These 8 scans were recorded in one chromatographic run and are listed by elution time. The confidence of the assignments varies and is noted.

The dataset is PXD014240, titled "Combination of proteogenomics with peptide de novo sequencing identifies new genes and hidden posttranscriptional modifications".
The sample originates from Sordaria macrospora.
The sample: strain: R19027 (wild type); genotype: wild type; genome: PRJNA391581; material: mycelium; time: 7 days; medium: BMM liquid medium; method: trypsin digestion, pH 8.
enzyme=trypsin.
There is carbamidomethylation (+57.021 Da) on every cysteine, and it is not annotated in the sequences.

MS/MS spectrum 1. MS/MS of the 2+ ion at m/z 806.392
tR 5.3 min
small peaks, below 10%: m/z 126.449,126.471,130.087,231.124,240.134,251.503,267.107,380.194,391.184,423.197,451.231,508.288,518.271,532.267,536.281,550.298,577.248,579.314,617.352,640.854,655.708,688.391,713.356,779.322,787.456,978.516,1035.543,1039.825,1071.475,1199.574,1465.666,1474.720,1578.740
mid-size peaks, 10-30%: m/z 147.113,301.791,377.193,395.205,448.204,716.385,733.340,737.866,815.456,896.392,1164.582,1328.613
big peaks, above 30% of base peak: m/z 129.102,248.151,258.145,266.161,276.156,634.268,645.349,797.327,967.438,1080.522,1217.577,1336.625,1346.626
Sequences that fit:
1. HKEHIAVYGEGN[Deamidated]EK (secure, 99%)
Share of listed intensity explained: 93%
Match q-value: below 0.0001
Species: Sordaria macrospora
Residues whose order the peaks leave open: none
Peak labels:
y1-18 129.102
y1-17 130.087
y1 147.113
b2-18 248.151
y2-18 258.145
b2 266.161
internal EH 267.107
y2 276.156
b3-18 377.193
internal EHI 380.194
y3 391.184
b3 395.205
y4 448.204
internal EHIA 451.231
internal KEHI 508.288
b9^2 518.271
b4 532.267
y5 577.248
a5 617.352
y6 634.268
b5 645.349
a6 688.391
b6 716.385
b13^2 733.340
y13^2 737.866
y7-18 779.322
a7 787.456
y7 797.327
b7 815.456
y8 896.392
y9 967.438
b8 978.516
b9 1035.543
y10 1080.522
b10 1164.582
y11-18 1199.574
y11 1217.577
y12-18 1328.613
b12 1336.625
y12 1346.626
b13 1465.666
y13 1474.720

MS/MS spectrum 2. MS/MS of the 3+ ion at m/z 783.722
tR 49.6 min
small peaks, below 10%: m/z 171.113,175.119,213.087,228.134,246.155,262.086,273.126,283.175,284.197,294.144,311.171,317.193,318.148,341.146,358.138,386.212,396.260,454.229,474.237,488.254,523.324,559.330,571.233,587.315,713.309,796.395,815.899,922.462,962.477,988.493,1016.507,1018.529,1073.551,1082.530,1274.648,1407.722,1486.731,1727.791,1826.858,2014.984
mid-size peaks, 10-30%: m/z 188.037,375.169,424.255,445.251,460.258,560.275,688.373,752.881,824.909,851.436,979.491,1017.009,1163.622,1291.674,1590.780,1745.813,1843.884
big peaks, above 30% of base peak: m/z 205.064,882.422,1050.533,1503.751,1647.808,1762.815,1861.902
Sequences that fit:
1. GM[Oxidation]IGIVN[Deamidated]GSPDQLAQYKDQAAR (favoured, 80%)
Peak labels:
internal IG 171.113
y1 175.119
b2 205.064
internal PD 213.087
y2 246.155
internal IGI 284.197
b4-64 311.171
y3 317.193
b3 318.148
internal PDQ 341.146
b4 375.169
b5-64 424.255
y4 445.251
internal PDQL 454.229
a5 460.258
b5 488.254
b6-64 523.324
y5 560.275
y6 688.373
y15-17^2 815.899
y7 851.436
y8-17 962.477
y8 979.491
y19^2 1016.507
y9 1050.533
y10 1163.622
y11-17 1274.648
y11 1291.674
y13-17 1486.731
y13 1503.751
y14 1590.780
y15 1647.808
y16-17 1745.813
y17-18 1843.884
y17 1861.902

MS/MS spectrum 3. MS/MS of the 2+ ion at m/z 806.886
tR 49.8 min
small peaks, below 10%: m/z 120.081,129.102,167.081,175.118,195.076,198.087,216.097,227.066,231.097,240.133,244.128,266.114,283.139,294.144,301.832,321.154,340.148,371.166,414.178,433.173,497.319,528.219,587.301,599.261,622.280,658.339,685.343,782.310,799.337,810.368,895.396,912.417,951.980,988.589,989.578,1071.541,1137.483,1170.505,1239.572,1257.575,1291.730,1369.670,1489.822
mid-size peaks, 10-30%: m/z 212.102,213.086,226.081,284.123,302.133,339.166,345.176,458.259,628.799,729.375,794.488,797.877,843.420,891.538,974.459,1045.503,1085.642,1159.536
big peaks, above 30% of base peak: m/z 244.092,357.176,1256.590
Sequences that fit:
1. QDLPNAMNAAEITD[Dehydrated]K (probable, 85%)
2. QDLPNAMNAAEIT[Dehydrated]DK (outside chance, 5%)
Too few site-determining ions to place the modification firmly.
Share of listed intensity explained: 70%
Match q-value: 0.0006
Species: Sordaria macrospora
Residues whose order the peaks leave open: Q1-D2, D14-K15
Peak labels under the best match:
y1-18 129.102
internal PN 212.102
a2 216.097
b2-18 226.081
b2-17 227.066
b2 244.092
y2 244.128
internal PNA 283.139
b3-18 339.166
b3-17 340.148
y3 345.176
b3 357.176
internal PNAM 414.178
y4 458.259
internal PNAMN 528.219
y5 587.301
internal PNAMNA 599.261
b6-17 622.280
y12^2 628.799
y6 658.339
y13^2 685.343
y7 729.375
parent-18^2 797.877
y8 843.420
y9 974.459
y10 1045.503
y11 1159.536
y12-17 1239.572
y12 1256.590
y13 1369.670

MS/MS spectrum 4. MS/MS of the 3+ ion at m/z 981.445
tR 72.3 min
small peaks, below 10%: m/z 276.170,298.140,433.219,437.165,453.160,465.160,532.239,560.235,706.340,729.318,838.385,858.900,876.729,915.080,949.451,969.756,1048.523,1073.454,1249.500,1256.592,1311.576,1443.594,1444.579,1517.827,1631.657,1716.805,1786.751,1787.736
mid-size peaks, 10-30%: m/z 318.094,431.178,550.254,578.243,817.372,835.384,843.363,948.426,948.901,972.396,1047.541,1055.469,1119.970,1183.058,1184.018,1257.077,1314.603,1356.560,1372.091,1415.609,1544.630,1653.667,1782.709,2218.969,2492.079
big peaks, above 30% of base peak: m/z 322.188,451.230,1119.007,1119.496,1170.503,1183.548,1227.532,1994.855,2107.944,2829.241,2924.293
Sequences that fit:
1. LSDDFKEIVIESTSEGPTENYDEFR with a sodium ion in place of a proton (+21.982 Da) (unlocalised) (probable, 90%)
Species: Sordaria macrospora
Peak labels:
internal FK 276.170
b3-18 298.140
internal SDD 318.094
y2 322.188
b4 431.178
y3-18 433.219
y3 451.230
internal SDDF 465.160
a5 550.254
b5-18 560.235
b5 578.243
b6 706.340
y5 729.318
b7-18 817.372
b7 835.384
y6 843.363
y7 972.396
b9 1047.541
y8 1073.454
y19^2 1119.007
y9 1170.503
y20^2 1183.058
y10 1227.532
y21^2 1256.592
y11 1356.560
y12 1443.594
y13 1544.630
y14 1631.657
y15 1782.709
y17 1994.855
y18 2107.944
y19-18 2218.969
b22 2492.079
y24 2829.241

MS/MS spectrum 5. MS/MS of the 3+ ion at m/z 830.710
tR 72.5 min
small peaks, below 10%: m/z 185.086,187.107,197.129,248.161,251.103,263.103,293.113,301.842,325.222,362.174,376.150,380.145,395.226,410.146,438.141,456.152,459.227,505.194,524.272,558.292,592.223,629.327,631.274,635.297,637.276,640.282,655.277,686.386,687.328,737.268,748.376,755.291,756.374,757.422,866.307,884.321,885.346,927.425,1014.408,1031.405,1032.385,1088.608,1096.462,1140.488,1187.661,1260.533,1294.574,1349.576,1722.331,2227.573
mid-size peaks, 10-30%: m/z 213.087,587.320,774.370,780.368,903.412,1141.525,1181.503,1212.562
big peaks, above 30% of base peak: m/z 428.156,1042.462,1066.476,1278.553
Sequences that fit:
1. GD[Dehydrated]DWKPVFDVAPDYESYEFTK (uncertain, 45%)
2. GDD[Dehydrated]WKPVFDVAPDYESYEFTK (uncertain, 45%)
Too few site-determining ions to place the modification firmly.
Species: Sordaria macrospora
Peak labels under the best match:
internal PV 197.129
internal PD 213.087
y2 248.161
internal SY 251.103
internal FD 263.103
internal YE 293.113
internal KPV 325.222
internal VFD 362.174
internal PDY 376.150
internal YES 380.145
y3 395.226
a4 428.156
b4-18 438.141
b4 456.152
internal PVFD 459.227
internal PDYE 505.194
y4 524.272
internal PVFDV 558.292
internal PDYES 592.223
internal PVFDVA 629.327
y10-17^2 631.274
y5 687.328
internal PDYESY 755.291
y6 774.370
b7 780.368
y7 903.412
b8 927.425
b9 1042.462
y8 1066.476
b10 1141.525
y9 1181.503
b11 1212.562
y10-18 1260.533
y10 1278.553
y11 1349.576

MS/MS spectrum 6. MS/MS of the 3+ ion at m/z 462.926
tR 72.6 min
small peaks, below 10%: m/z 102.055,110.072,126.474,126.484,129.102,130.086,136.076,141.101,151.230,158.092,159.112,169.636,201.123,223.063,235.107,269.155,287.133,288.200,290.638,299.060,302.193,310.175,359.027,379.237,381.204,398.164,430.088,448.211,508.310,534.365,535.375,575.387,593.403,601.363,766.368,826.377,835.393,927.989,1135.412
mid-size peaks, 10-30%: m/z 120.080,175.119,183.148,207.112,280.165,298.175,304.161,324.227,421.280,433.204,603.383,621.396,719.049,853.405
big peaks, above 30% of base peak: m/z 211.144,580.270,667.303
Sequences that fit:
1. PIIPLSVSFEER (secure, 99%)
Share of listed intensity explained: 83%
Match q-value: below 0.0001
Species: Sordaria macrospora
Residues whose order the peaks leave open: P1-I2
Peak labels:
immonium E 102.055
immonium F 120.080
y1-17 158.092
y1 175.119
a2 183.148
internal LS 201.123
internal SF-28 207.112
b2 211.144
internal SF 235.107
internal PLS-18 280.165
y2-17 287.133
y4^2 290.638
internal PLS 298.175
y2 304.161
b3 324.227
b4 421.280
y3 433.204
b5 534.365
y4 580.270
a6 593.403
b6-18 603.383
b6 621.396
y5 667.303
y6 766.368
y7-18 835.393
y7 853.405

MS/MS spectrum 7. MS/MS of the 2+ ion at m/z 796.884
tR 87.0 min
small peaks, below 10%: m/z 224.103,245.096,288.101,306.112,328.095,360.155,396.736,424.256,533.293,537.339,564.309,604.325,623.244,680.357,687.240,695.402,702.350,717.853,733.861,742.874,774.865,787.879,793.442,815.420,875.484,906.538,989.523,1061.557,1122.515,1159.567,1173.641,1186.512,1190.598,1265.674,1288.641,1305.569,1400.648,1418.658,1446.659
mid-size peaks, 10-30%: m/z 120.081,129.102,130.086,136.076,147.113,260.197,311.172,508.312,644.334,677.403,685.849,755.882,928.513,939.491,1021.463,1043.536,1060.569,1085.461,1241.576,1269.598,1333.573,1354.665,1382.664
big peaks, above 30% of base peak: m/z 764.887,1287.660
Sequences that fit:
1. GTM[Oxidation]PFDILGDTFLK plus a sodium ion in place of a proton (+21.982 Da), site not determined (probable, 90%)
Species: Sordaria macrospora
Peak labels:
immonium F 120.081
y1-18 129.102
y1-17 130.086
y1 147.113
y2 260.197
b3-18 288.101
b3 306.112
y4 508.312
b6-64 623.244
y11^2 644.334
y6 680.357
y12-64^2 685.849
b6 687.240
y12^2 717.853
parent-64^2 764.887
parent-18^2 787.879
y7 793.442
y8 906.538
b10-64 1021.463
y9 1043.536
b10 1085.461
b11-64 1122.515
b11 1186.512
y10 1190.598
y11 1287.660
b12 1333.573
b13-64 1382.664
a13 1418.658
b13 1446.659

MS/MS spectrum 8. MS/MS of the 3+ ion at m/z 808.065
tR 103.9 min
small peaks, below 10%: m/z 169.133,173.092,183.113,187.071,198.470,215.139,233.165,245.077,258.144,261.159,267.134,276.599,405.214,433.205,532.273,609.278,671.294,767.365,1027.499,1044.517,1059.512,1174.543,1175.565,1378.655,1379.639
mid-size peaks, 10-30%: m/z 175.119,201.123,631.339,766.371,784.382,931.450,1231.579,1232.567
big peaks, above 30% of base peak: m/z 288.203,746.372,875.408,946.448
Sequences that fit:
1. EIGEQNIFLFGN[Deamidated]LAEDVEDIR (secure, 98%)
Share of listed intensity explained: 81%
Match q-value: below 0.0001
Species: Sordaria macrospora
Residues whose order the peaks leave open: E1-N6, N12-L13, E18-D19
Peak labels:
y1 175.119
internal GE 187.071
a2 215.139
internal IF-28 233.165
internal ED 245.077
internal IF 261.159
y2 288.203
internal LFGN[Deamidated] 433.205
y4 532.273
y5 631.339
b6 671.294
y6 746.372
b7-18 766.371
b7-17 767.365
b7 784.382
y7 875.408
b8 931.450
y8 946.448
b9-17 1027.499
y10 1174.543
y11 1231.579
y12 1378.655